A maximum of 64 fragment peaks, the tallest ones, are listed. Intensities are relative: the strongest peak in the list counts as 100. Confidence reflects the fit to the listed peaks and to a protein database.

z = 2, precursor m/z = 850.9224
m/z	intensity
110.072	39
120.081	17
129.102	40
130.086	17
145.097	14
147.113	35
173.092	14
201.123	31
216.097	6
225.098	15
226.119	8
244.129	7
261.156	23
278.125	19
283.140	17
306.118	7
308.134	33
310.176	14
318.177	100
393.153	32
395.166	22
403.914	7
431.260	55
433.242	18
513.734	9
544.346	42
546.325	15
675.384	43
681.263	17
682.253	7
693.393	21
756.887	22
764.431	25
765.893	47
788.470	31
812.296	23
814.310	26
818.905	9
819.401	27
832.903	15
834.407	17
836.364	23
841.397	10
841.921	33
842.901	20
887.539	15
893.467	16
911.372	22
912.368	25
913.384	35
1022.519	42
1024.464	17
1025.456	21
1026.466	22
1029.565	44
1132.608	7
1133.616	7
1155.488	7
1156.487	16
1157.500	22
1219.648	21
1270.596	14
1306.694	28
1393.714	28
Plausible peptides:
1. [Acetyl]-QHSSSNMVIMLIGNK (prob. 99%)
Mods: acetylation on the N-terminus
Theoretical neutral mass: 1699.8386 Da
Share of listed intensity explained: 57%
Cleavages seen: 13 of 14
Protein match: Ras-related protein Rab-2B (RAB2B, Q8WUD1)
Protein's organism: Homo sapiens
Neutral mass: 1699.830 Da
Residues whose order the peaks leave open: N6-M7
Explained peaks: 147.113 y1, 261.156 y2, 318.177 y3, 431.260 y4, 544.346 y5, 675.384 y6, 788.470 y7, 887.539 y8, 1132.608 y10, 1219.648 y11, 1306.694 y12, 1393.714 y13, 765.893 y14(2+), 308.134 b2, 395.166 b3, 814.310 b7, 913.384 b8, 1026.466 b9, 513.734 b9(2+), 1157.500 b10, 1270.596 b11, 129.102 y1-H2O, 130.086 y1-NH3, 244.129 y2-NH3, 756.887 y14-H2O(2+), 841.921 precursor-H2O(2+), 225.098 internal-HS, 110.072 immonium H, 1133.616 y10 M+1

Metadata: This sample is of Homo sapiens origin. Enzyme used for proteolysis: trypsin. Dissociation method: HCD.